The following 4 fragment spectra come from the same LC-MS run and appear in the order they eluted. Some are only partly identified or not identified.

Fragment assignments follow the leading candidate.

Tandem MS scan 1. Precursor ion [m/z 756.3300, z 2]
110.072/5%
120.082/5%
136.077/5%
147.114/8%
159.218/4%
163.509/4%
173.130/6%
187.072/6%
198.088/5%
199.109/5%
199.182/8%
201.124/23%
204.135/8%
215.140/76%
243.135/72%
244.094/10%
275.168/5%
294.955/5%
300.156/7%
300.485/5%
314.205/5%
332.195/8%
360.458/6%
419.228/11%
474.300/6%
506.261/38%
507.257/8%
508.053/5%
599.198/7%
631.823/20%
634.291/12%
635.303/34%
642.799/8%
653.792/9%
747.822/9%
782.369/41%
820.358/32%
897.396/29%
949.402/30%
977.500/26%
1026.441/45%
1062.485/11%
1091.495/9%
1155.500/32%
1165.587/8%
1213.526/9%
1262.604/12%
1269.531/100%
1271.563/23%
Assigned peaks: imm F = 120.082; y1 = 147.114; internal-EG = 187.072; y2 = 204.135; a2 = 215.140; b2 = 243.135; internal-EGG = 244.094; y3 = 275.168; b3 = 300.156; y4 = 332.195; y5 = 419.228; y6 = 506.261; y7 = 635.303; prec-17^2 = 747.822; y8 = 782.369; y9 = 897.396; y10 = 1026.441; y11 = 1155.500; y13 = 1269.531
Shortlist: {"LEGGQ(deam)EDFESSGAGK": "90%"}

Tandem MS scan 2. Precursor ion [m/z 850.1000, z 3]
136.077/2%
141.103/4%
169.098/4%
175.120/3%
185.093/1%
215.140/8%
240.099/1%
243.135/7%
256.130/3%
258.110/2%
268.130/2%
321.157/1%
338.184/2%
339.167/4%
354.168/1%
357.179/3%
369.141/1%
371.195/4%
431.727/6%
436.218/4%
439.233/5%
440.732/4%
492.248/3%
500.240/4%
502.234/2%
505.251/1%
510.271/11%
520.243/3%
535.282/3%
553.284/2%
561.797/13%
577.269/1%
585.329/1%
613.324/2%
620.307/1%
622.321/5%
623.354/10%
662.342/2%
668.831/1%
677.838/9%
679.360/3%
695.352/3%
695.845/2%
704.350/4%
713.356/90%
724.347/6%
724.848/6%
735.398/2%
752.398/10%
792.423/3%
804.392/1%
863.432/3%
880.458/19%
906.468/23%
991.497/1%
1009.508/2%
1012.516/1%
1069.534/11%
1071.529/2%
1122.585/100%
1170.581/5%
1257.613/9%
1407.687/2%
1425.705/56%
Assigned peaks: imm Y = 136.077; y1 = 175.120; y2-17 = 321.157; y2 = 338.184; internal-LEQ = 371.195; y7-18^2 = 431.727; y3 = 439.233; y7^2 = 440.732; internal-LEQE = 500.240; y8^2 = 505.251; y4 = 510.271; y9-17^2 = 553.284; y9^2 = 561.797; y5 = 623.354; y6 = 752.398; y7-17 = 863.432; y7 = 880.458; y8-18 = 991.497; y8 = 1009.508; y9 = 1122.585
Shortlist: {"(carb)-EHEMLLNTKMRLEQEIATYR": "90%"}

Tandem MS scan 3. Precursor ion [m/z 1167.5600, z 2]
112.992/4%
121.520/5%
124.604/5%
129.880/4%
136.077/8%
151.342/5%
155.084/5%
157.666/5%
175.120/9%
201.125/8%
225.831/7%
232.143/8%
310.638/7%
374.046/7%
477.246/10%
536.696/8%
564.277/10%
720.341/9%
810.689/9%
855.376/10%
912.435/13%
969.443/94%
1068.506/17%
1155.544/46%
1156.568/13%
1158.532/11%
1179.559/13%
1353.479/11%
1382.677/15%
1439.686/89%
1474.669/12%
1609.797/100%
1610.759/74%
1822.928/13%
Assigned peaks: imm Y = 136.077; y1 = 175.120; internal-LS = 201.125; y2 = 232.143; y5 = 477.246; y6 = 564.277; y17^2 = 720.341; y10 = 912.435; y11 = 969.443; y12 = 1068.506; y13 = 1155.544; prec-18^2 = 1158.532; b14 = 1179.559; y16 = 1382.677; y17 = 1439.686; y19 = 1609.797; y22 = 1822.928
Shortlist: {"YSSSSGGVGLGGGLSVGGSGFSASSGR": "90%"}

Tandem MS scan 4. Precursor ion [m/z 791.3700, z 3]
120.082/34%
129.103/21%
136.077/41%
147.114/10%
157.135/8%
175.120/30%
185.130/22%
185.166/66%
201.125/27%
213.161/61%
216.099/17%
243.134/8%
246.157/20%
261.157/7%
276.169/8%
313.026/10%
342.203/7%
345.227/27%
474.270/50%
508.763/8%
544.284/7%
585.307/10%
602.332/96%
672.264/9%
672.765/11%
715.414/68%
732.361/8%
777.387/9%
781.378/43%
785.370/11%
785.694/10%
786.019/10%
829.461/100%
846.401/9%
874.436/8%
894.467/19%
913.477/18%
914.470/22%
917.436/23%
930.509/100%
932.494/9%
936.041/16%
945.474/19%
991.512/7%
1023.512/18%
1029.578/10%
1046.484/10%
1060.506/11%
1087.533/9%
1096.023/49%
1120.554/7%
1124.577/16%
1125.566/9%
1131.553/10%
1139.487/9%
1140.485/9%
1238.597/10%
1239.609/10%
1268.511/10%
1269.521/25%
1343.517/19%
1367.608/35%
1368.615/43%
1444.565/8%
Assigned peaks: imm F = 120.082; imm Y = 136.077; y1 = 175.120; internal-VT = 201.125; internal-TN = 216.099; internal-LE = 243.134; y2 = 246.157; y3 = 345.227; y4 = 474.270; y5-17 = 585.307; y5 = 602.332; b10^2 = 672.264; b10^2 iso1 = 672.765; y6 = 715.414; prec-18^3 = 785.370; prec-17^3 = 785.694; y7 = 829.461; y8-17 = 913.477; y8 = 930.509; y9 = 1029.578; b10 = 1343.517
Shortlist: {"(carb)-N(deam)FYDNKDLEC(cam)VTNLQEVAR": "55%", "(carb)-NFYDN(deam)KDLEC(cam)VTNLQEVAR": "45%"}

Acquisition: The sample under study is from Homo sapiens. Ion dissociation was performed by HCD.